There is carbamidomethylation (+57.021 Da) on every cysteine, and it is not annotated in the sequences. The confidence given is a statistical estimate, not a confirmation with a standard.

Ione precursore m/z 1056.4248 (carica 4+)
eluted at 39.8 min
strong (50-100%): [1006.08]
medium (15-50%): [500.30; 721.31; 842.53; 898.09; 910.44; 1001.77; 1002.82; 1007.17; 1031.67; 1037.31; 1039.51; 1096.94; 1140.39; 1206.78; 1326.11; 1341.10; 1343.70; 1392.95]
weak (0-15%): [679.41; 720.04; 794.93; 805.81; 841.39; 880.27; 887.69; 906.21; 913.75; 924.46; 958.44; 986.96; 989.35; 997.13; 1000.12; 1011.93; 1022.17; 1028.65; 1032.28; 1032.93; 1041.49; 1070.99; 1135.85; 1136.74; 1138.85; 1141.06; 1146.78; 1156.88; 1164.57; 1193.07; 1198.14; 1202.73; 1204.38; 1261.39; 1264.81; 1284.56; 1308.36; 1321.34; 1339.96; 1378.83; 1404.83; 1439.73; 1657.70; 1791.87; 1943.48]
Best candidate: MAPPPKEVEEDSEDEEMSEDEDDS(ph)S(ph)GEEEVVIPQKK, 0.70 or MAPPPKEVEEDSEDEEMS(ph)EDEDDSS(ph)GEEEVVIPQKK, 0.10 or MAPPPKEVEEDSEDEEMS(ph)EDEDDS(ph)SGEEEVVIPQKK, 0.10
Too few site-determining ions to place the modification firmly.
Organism: Mus musculus
Annotated peaks for the first candidate: y4 500.30; b15^2 842.53; y15^2 910.44; prec-98^4 1031.67; y26^3 1039.51; y18^2 1096.94; y19^2 1140.39; y20-98^2 1156.88; b21^2 1202.73; y22-18^2 1326.11; y34^3 1341.10; y23-98^2 1343.70; b13 1439.73; b29-98^2 1657.70

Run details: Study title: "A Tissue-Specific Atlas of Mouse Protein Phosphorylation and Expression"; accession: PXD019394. Sampled organism(s): Mus musculus. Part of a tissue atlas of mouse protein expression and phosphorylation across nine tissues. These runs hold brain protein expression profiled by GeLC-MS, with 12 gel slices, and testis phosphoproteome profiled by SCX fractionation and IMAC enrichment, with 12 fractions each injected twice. Sample conditions: run type: fraction series; material: testis; extract: phosphopeptides, SCX-IMAC enrichment; fraction: 12. For digestion, trypsin was used. Precursors were fragmented using CID; instrument: LTQ Orbitrap. MS2 resolution: low (0.5 m/z tolerance).